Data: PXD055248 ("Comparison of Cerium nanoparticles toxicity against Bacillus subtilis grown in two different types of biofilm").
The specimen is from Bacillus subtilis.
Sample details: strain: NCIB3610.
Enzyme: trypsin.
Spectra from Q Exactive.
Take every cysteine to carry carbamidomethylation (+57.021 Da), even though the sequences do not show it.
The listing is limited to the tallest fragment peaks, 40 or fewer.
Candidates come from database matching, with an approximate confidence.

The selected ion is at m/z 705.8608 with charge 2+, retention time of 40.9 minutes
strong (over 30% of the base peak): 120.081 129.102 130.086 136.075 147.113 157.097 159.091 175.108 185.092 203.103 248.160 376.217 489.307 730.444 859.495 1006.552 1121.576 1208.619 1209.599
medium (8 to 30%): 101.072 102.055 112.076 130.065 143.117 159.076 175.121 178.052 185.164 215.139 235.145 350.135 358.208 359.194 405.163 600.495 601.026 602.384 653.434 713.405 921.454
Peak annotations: 101.072 Imm-Q, 102.055 Imm-E, 120.081 Imm-F, 129.102 y1-H2O, 130.086 y1-NH3, 147.113 y1, 175.108 a2, 185.092 b2-H2O, 203.103 b2, 248.160 y2, 350.135 internal SDF, 358.208 y3-H2O, 359.194 y3-NH3, 376.217 y3, 405.163 b4, 489.307 y4, 602.384 y5, 713.405 y6-NH3, 730.444 y6, 859.495 y7, 1006.552 y8, 1121.576 y9, 1208.619 y10
Candidate peptides:
1. TTSDFEQLLQTK [secure]
PTMs: none | Theoretical neutral mass: 1409.7038 Da | Precursor mass error: +2.3 ppm | Bonds covered: 10 of 11 | From protein: Citrate/2-methylcitrate synthase (mmgD, P45858) | Organism: Bacillus subtilis